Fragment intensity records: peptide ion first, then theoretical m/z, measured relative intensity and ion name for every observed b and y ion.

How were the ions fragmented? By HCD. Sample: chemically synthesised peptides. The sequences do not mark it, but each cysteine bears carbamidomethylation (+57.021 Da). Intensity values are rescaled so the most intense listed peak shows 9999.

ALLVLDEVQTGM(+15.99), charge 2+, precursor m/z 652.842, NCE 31
166.053 8134 y1
185.128 5117 b2
223.075 6059 y2
298.213 9999 b3
324.122 6498 y3
397.281 4348 b4
452.181 4045 y4
510.365 860 b5
551.249 2428 y5
625.392 475 b6
680.292 404 y6
754.435 1112 b7
795.319 481 y7
853.503 740 b8
908.403 1047 y8
1007.471 618 y9

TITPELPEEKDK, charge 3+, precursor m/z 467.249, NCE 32
147.113 2739 y1
215.139 5073 b2
262.140 1194 y2
316.187 1028 b3
373.190 1828 y6^2+
390.235 1064 y3
429.732 413 y7^2+
519.277 1509 y4
542.780 4074 y9^2+
593.304 1053 y10^2+
648.320 1178 y5
745.373 9999 y6
858.457 2551 y7

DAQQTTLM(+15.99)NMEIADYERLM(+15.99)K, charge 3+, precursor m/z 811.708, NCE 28
147.113 950 y1
187.071 2946 b2
294.148 696 y2
315.130 3918 b3
443.188 1306 b4
544.236 1333 b5
577.797 574 y9^2+
692.376 436 y5
764.860 1627 y12^2+
838.378 5170 y13^2+
855.439 1828 y6
894.920 4323 y14^2+
945.444 7104 y15^2+
970.466 2417 y7
995.968 9999 y16^2+
1041.503 2524 y8
1059.997 3794 y17^2+
1154.587 2251 y9

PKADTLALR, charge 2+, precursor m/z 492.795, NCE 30
175.119 957 y1
226.155 2391 b2
288.203 145 y2
297.192 691 b3
359.240 312 y3
412.219 506 b4
444.269 3960 y8^2+
472.324 340 y4
513.267 74 b5
573.372 2268 y5
688.399 2052 y6
697.388 62 b7
759.436 9999 y7
810.472 61 b8
887.531 1972 y8

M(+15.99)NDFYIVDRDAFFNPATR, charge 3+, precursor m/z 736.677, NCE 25
175.119 210 y1
262.086 1946 b2
377.113 2187 b3
444.257 1391 y4
524.181 914 b4
558.299 1102 y5
597.804 1404 y10^2+
655.318 2512 y11^2+
678.798 621 b11^2+
687.244 656 b5
704.852 5654 y12^2+
705.368 3947 y6
752.332 590 b12^2+
761.394 6977 y13^2+
800.328 241 b6
842.926 9999 y14^2+
852.436 848 y7
882.888 218 b14^2+
916.460 7519 y15^2+
973.973 7221 y16^2+
1017.457 696 b17^2+
1030.995 2688 y17^2+

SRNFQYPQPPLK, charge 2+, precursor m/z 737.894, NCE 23
147.113 593 y1
260.197 430 y2
357.250 372 y3
454.302 8695 y4
511.246 428 b8^2+
559.773 590 b9^2+
608.299 480 b10^2+
633.310 1207 b5
664.841 368 b11^2+
679.414 1881 y6
796.374 2590 b6
842.477 859 y7
1021.485 9999 b8
1328.675 561 b11

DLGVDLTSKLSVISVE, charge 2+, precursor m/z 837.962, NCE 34
148.060 6342 y1
229.118 5727 b2
247.129 6503 y2
286.140 9999 b3
334.161 2391 y3
385.208 3005 b4
447.245 1333 y4
465.251 344 b9^2+
500.235 1738 b5
521.793 247 b10^2+
565.309 991 b11^2+
613.319 2059 b6
614.843 305 b12^2+
671.385 146 b13^2+
714.367 1579 b7
714.901 467 b14^2+
746.429 328 y7
780.448 229 y15^2+
801.399 601 b8
874.524 327 y8
929.494 828 b9
961.556 667 y9
1042.578 1798 b10
1062.604 942 y10
1129.610 2553 b11
1175.688 221 y11
1228.678 1844 b12
1290.715 715 y12
1341.762 608 b13
1428.794 237 b14

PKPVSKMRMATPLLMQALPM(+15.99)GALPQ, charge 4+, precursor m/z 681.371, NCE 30
147.076 1750 y1
226.155 1682 b2
244.129 9999 y2
357.213 468 y3
442.246 76 b12^3+
479.940 97 b13^3+
485.272 55 y5
517.635 406 b14^3+
528.296 27 b9^2+
561.315 241 b15^3+
604.002 489 b16^3+
614.339 206 b11^2+
627.681 499 b17^3+
662.865 34 b12^2+
665.375 520 b18^3+
697.726 45 b19^3+
719.407 1180 b13^2+
729.360 2055 y7
765.745 99 b21^3+
768.444 116 b7
775.949 2425 b14^2+
789.424 146 b22^3+
841.469 912 b15^2+
905.499 683 b16^2+
941.017 1681 b17^2+
997.559 1418 b18^2+
1183.633 125 b22^2+
1227.670 108 b11

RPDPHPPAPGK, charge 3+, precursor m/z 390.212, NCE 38
147.113 2221 y1
204.134 1869 y2
283.668 1161 y6^2+
301.187 9999 y3
302.154 832 b5^2+
369.188 9608 b3
372.224 1396 y4
466.241 1058 b4
469.277 2993 y5
566.330 6215 y6
603.300 4165 b5

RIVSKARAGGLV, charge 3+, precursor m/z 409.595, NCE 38
118.086 5170 y1
231.170 274 y2
270.192 771 b2
288.192 37 y3
292.698 26 b5^2+
328.216 108 b6^2+
369.261 729 b3
406.267 762 b7^2+
416.250 27 y5
441.785 136 b8^2+
456.293 840 b4
470.296 532 b9^2+
479.296 30 y10^2+
498.807 9999 b10^2+
555.349 868 b11^2+
572.352 131 y6
584.388 213 b5
643.389 511 y7
655.425 159 b6
771.484 71 y8
858.516 70 y9
957.584 24 y10
996.606 96 b10

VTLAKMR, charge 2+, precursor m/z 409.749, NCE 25
175.119 685 y1
201.123 3437 b2
253.149 184 y4^2+
306.159 750 y2
309.691 5595 y5^2+
314.207 150 b3
360.215 9999 y6^2+
385.245 166 b4
434.254 2167 y3
505.292 6201 y4
618.376 9809 y5
719.423 3886 y6

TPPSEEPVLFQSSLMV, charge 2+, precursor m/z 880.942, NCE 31
199.108 620 b2
249.127 3083 y2
296.160 171 b3
362.211 285 y3
512.235 605 b5
641.278 2245 b6
664.333 327 y6
837.399 4406 b8
950.483 9999 b9
1097.551 3225 b10
1225.610 892 b11
1312.642 227 b12
1399.674 336 b13
1512.758 196 b14

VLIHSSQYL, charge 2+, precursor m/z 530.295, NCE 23
132.102 3911 y1
213.160 933 b2
295.165 5039 y2
383.216 1361 b7^2+
424.219 98 y7^2+
463.303 359 b4
464.748 2126 b8^2+
550.335 291 b5
597.288 113 y5
637.367 348 b6
734.347 222 y6
765.425 9999 b7
847.431 1538 y7
928.489 6938 b8
960.515 341 y8